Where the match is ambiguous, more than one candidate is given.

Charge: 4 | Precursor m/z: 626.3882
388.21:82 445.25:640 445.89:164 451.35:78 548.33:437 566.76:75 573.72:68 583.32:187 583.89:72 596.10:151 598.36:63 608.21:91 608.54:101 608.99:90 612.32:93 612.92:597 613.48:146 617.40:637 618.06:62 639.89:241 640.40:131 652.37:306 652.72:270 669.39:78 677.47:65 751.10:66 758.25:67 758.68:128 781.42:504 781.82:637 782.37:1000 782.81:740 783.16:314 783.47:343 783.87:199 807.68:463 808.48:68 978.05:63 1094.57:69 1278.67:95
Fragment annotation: b4++ 388.21, b5++ 445.25, y1 451.35, y2 548.33, b7++ 583.32, y5++ 612.92, a3 617.40, b8++ 639.89, b11+++ 652.72, y6++ 669.39, y7++ 751.10, y8++ 807.68, b11++ 978.05, b8 1278.67
Interpretation: [TMTpro]-ARLEDIYLPFK[TMTpro]PK[TMTpro]
Assignment confidence: near certain
PTMs: a TMTpro tag on the N-terminus, a TMTpro tag on K11 and a TMTpro tag on K13
Molecular formula: C100[13C]21H195N21[15N]6O28
Calculated mass: 2501.5192 Da
Intensity explained: 41%
Bonds covered: 7 of 12
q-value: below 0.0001
Residues whose order the peaks leave open: A1-E4, P9-K11

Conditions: The sample was prepared from Streptomyces formicae. The sample: material: whole-cell biomass; medium: SFM agar; time: 5 days growth. Protein digestion was performed with trypsin. MS/MS on Orbitrap Eclipse, fragmentation by CID. Fragment masses are of low resolution, good to about 0.5 m/z.